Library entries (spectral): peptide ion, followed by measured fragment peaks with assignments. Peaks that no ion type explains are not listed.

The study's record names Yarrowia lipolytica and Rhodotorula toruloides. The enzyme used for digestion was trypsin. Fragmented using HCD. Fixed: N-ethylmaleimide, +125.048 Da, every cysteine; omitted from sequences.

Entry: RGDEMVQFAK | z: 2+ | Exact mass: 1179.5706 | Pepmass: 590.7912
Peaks
mass=816.365 h=9999 ann=b7, mass=1034.471 h=5536 ann=b9, mass=581.785 h=5040 ann=p-H2O 2+, mass=963.435 h=4711 ann=b8, mass=120.079 h=4691 ann=immonium F
mass=688.308 h=4359 ann=b6, mass=218.148 h=3291 ann=y2, mass=147.111 h=3205 ann=y1, mass=129.100 h=2660 ann=y1-H2O, mass=935.438 h=2616 ann=a8
mass=1006.477 h=2400 ann=y9-H2O, mass=344.656 h=2245 ann=b6 2+, mass=365.216 h=2061 ann=y3, mass=408.686 h=1704 ann=b7 2+, mass=130.085 h=1338 ann=y1-NH3
mass=329.155 h=1312 ann=b3, mass=660.313 h=1290 ann=a6, mass=458.197 h=1139 ann=b4, mass=788.371 h=1001 ann=a7, mass=482.220 h=957 ann=b8 2+
mass=200.137 h=672 ann=y2-H2O, mass=852.428 h=663 ann=y7, mass=493.275 h=646 ann=y4, mass=1024.481 h=634 ann=y9, mass=228.132 h=597 ann=internal VQ
mass=799.333 h=593 ann=b7-NH3, mass=476.250 h=513 ann=y4-NH3, mass=1017.440 h=510 ann=b9-NH3, mass=475.267 h=427 ann=y4-H2O, mass=201.122 h=326 ann=y2-NH3
END
Chance of being right: 0.99

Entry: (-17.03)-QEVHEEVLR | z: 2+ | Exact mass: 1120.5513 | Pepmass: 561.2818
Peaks
mass=391.711 h=9999 ann=y6 2+, mass=645.355 h=8274 ann=y5, mass=477.208 h=3655 ann=b4, mass=516.313 h=3487 ann=y4, mass=110.071 h=3027 ann=immonium H
mass=782.412 h=3019 ann=y6, mass=552.277 h=2807 ann=p-H2O 2+, mass=175.118 h=2674 ann=y1, mass=441.245 h=2588 ann=y7 2+, mass=449.213 h=2221 ann=a4
mass=834.362 h=1791 ann=b7, mass=735.293 h=1678 ann=b6, mass=606.253 h=1652 ann=b5, mass=288.202 h=1328 ann=y2, mass=387.271 h=1304 ann=y3
mass=627.348 h=691 ann=y5-H2O, mass=947.441 h=522 ann=b8, mass=271.175 h=493 ann=y2-NH3, mass=237.134 h=367 ann=internal VH, mass=213.086 h=356 ann=a2
mass=209.139 h=299 ann=internal VH-CO, mass=806.370 h=282 ann=a7
END
Chance of being right: 0.99

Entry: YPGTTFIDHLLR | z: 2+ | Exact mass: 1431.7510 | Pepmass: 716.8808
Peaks
mass=635.350 h=9999 ann=y11 2+, mass=1172.640 h=5230 ann=y10, mass=136.075 h=4162 ann=immonium Y, mass=1014.567 h=2751 ann=y8, mass=538.344 h=2581 ann=y4
mass=175.118 h=2209 ann=y1, mass=766.455 h=1908 ann=y6, mass=233.126 h=1815 ann=a2, mass=120.080 h=1773 ann=immonium F, mass=707.883 h=1503 ann=p-H2O 2+
mass=653.384 h=1481 ann=y5, mass=913.527 h=1418 ann=y7, mass=1115.641 h=1048 ann=y9, mass=261.125 h=1007 ann=b2
END
Chance of being right: 0.95

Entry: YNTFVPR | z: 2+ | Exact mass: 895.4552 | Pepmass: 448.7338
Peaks
mass=136.075 h=9999 ann=immonium Y, mass=619.355 h=9169 ann=y5, mass=272.170 h=5740 ann=y2, mass=518.309 h=4071 ann=y4, mass=733.398 h=3765 ann=y6
mass=371.239 h=3640 ann=y3, mass=175.118 h=3070 ann=y1, mass=278.112 h=2538 ann=b2, mass=358.196 h=1549 ann=y6-H2O 2+, mass=120.080 h=1446 ann=immonium F
mass=716.368 h=1330 ann=y6-NH3, mass=715.384 h=1162 ann=y6-H2O, mass=255.144 h=1133 ann=y2-NH3, mass=261.087 h=835 ann=b2-NH3, mass=250.119 h=685 ann=a2
END
Chance of being right: 0.99

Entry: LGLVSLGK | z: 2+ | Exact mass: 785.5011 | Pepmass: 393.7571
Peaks
mass=673.423 h=9999 ann=y7, mass=404.249 h=4043 ann=y4, mass=503.318 h=3752 ann=y5, mass=616.402 h=2658 ann=y6, mass=204.133 h=2140 ann=y2
mass=171.112 h=1528 ann=b2, mass=317.217 h=1474 ann=y3, mass=143.117 h=941 ann=a2, mass=284.196 h=850 ann=b3, mass=185.164 h=724 ann=internal LV-CO
mass=357.212 h=492 ann=internal GLVS, mass=452.286 h=446 ann=b5-H2O, mass=129.101 h=437 ann=y1-H2O, mass=186.123 h=435 ann=y2-H2O, mass=147.112 h=407 ann=y1
mass=213.159 h=320 ann=internal LV, mass=270.180 h=303 ann=internal GLV, mass=470.296 h=265 ann=b5, mass=187.107 h=244 ann=y2-NH3, mass=442.302 h=242 ann=a5
mass=308.704 h=208 ann=y6 2+, mass=300.191 h=198 ann=y3-NH3, mass=485.307 h=177 ann=y5-H2O, mass=130.085 h=175 ann=y1-NH3, mass=173.128 h=164 ann=internal SL-CO
mass=655.413 h=162 ann=y7-H2O, mass=201.122 h=125 ann=internal SL, mass=258.144 h=115 ann=internal SLG
END
Chance of being right: 0.99

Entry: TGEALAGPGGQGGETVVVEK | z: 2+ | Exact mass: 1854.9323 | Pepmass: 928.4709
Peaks
mass=1313.667 h=9999 ann=y14, mass=1256.646 h=6537 ann=y13, mass=1384.704 h=5292 ann=y15, mass=359.156 h=2163 ann=b4, mass=917.492 h=1776 ann=y9
mass=628.827 h=1627 ann=y13 2+, mass=657.338 h=1578 ann=y14 2+, mass=525.266 h=1468 ann=b6-H2O, mass=543.277 h=1460 ann=b6, mass=375.224 h=1432 ann=y3
mass=919.465 h=1376 ann=p-H2O 2+, mass=472.240 h=1344 ann=b5, mass=582.288 h=1273 ann=b7-H2O, mass=692.857 h=1251 ann=y15 2+, mass=288.119 h=1121 ann=b3
mass=474.292 h=1052 ann=y4, mass=444.245 h=1033 ann=a5, mass=749.398 h=1009 ann=y16 2+, mass=1102.571 h=992 ann=y11, mass=454.229 h=933 ann=b5-H2O
mass=276.155 h=931 ann=y2, mass=939.451 h=837 ann=b11, mass=515.283 h=785 ann=a6, mass=1159.592 h=740 ann=y12, mass=258.108 h=717 ann=internal GEA
mass=600.299 h=696 ann=b7, mass=341.145 h=581 ann=b4-H2O, mass=1497.784 h=568 ann=y16, mass=201.087 h=523 ann=internal EA, mass=258.144 h=517 ann=y2-H2O
mass=1045.548 h=502 ann=y10, mass=1295.658 h=492 ann=y14-H2O, mass=860.473 h=434 ann=y8, mass=674.409 h=421 ann=y6, mass=572.303 h=409 ann=a7
mass=784.915 h=394 ann=y17 2+, mass=147.112 h=379 ann=y1, mass=159.076 h=374 ann=b2, mass=1481.722 h=359 ann=b17, mass=921.438 h=311 ann=b11-H2O
mass=573.360 h=310 ann=y5, mass=1382.652 h=267 ann=b16, mass=371.192 h=263 ann=internal GEAL
END
Chance of being right: 0.99